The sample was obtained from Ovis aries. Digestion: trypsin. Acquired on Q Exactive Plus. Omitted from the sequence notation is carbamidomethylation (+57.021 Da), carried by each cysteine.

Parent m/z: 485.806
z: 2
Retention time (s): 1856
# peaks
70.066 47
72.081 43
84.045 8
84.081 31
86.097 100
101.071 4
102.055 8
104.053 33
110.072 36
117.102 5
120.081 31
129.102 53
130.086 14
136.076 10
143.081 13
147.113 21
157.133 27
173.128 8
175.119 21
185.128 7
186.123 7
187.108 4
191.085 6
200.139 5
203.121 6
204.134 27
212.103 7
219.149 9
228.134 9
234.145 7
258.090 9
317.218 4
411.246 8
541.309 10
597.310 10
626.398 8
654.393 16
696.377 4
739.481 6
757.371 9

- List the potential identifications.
  RLEAALIGK
Probability correct: 99%

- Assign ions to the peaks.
  84.05 → immonium E-H2O
84.08 → immonium K-NH3
86.10 → immonium L/I
102.06 → immonium E
129.10 → y1-H2O
130.09 → y1-NH3
147.11 → y1
186.12 → y2-H2O
187.11 → y2-NH3
204.13 → y2
317.22 → y3
541.31 → b5
626.40 → a6
654.39 → b6

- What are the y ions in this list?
  y1, y2 and y3.

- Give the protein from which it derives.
  Dipeptidyl peptidase 7 (DPP7, A0AC11CM22), residues 478 to 486 (not unique: other genes encoding it, 1).

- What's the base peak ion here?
  The peak at m/z 86.097 comes from immonium L/I, that is, the immonium ion of leucine or isoleucine.

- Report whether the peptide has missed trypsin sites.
  Missed cleavage count: 1; located after R1.